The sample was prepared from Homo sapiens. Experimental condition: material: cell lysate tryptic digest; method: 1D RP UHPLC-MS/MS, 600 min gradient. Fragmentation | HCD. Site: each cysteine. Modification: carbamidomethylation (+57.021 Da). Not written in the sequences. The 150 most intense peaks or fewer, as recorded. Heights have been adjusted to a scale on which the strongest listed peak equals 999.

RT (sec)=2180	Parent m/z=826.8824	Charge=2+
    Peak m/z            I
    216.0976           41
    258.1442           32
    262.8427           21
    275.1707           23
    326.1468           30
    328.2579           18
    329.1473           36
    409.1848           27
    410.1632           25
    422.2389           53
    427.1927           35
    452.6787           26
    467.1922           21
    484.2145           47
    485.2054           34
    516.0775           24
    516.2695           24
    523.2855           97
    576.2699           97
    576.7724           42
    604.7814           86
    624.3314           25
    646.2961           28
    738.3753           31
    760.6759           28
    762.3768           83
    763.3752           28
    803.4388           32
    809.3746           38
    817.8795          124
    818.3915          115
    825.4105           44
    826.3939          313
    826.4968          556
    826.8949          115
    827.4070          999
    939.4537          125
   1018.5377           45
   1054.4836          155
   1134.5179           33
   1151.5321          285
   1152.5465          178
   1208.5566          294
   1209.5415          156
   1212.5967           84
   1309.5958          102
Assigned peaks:
ion	m/z
int. TN	216.0976
y2-17	258.1442
y2	275.1707
b4-18	326.1468
y3	422.2389
b5-18	427.1927
b6-18	484.2145
b6-17	485.2054
y4	523.2855
y10^2	576.2699
y10^2 isotope	576.7724
y11^2	604.7814
y5	624.3314
y12-18^2	646.2961
y6	738.3753
parent-18^2	817.8795
y8	939.4537
y9	1054.4836
y10-17	1134.5179
y10	1151.5321
y11	1208.5566
y12	1309.5958
Call: AGTNTGPN(+0.98)NSNTTFQK
Reliability: high
Alternative assignments: AGTNTGPNN(+0.98)SNTTFQK (very low)
Calculated mass: 1651.7438 Da; Precursor mass error: +3.9 ppm; Backbone bonds with an ion: 10 of 15; Protein match: Bcl-2-associated transcription factor 1 (BCLAF1, Q9NYF8); Location: 813-828; Organism: Homo sapiens; Neutral mass: 1651.750 Da; Stretches of unproven order: A1-N4, N9-S10, Q15-K16